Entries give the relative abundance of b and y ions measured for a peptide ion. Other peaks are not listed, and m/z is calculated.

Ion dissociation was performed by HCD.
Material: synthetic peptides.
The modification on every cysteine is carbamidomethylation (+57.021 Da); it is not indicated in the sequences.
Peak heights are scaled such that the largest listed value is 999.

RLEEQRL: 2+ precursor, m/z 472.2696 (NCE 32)
132.10	110	y1
270.19	120	b2
288.20	50	y2
399.24	390	b3
406.72	340	b6^2
528.28	999	b4
545.30	270	y4
656.34	370	b5
674.35	470	y5
787.43	370	y6

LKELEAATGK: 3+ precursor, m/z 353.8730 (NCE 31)
147.11	679	y1
188.61	30	y4^2
204.13	909	y2
242.19	190	b2
305.18	999	y3
307.18	50	b5^2
371.23	290	b3
376.22	639	y4
378.22	80	b7^2
447.26	609	y5
473.76	110	y9^2
484.31	120	b4
576.30	90	y6
613.36	100	b5
684.39	50	b6
689.38	50	y7

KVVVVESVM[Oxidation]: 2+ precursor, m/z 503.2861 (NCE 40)
166.05	999	y1
228.17	30	b2
265.12	150	y2
327.24	90	b3
352.15	30	y3
426.31	120	b4
525.38	70	b5
654.42	30	b6
741.45	40	b7